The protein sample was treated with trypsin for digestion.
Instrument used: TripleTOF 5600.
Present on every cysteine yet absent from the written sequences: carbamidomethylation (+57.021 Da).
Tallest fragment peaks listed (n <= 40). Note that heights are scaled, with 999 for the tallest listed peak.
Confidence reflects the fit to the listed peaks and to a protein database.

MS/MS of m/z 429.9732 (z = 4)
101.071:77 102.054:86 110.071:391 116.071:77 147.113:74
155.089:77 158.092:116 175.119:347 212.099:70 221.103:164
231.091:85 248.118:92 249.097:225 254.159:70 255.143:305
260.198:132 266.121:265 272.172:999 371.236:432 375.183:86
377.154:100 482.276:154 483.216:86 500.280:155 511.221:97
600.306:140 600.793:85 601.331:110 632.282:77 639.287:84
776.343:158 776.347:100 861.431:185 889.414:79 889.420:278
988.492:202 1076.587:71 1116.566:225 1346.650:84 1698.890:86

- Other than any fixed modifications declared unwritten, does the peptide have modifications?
  Nope.

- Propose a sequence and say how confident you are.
  - GSTQHQHLVQTEVPR (near certain, 99%)

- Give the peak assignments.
    101.071 immonium Q
  102.054 immonium E
  110.071 immonium H
  158.092 y1-NH3+
  175.119 y1+
  254.159 y2-H2O+
  255.143 y2-NH3+
  266.121 int QH
  272.172 y2+
  371.236 y3+
  482.276 y4-H2O+
  500.280 y4+
  511.221 b5+
  600.306 b11-H2O++
  600.793 b11-NH3++
  601.331 y5+
  639.287 b6+
  776.343 b7+
  861.431 a8+
  889.420 b8+
  988.492 b9+
  1116.566 b10+
  1346.650 b12+

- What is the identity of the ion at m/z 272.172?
  For m/z 272.172, the assignment is y2+: the last 2 residues (PR), charge 1+.

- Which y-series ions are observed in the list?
  y1, y2, y3, y4 and y5.

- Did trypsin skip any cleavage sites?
  None were missed.

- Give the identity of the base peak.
  Ion y2+ is the peak at m/z 272.172: the last 2 residues (PR), charge 1+.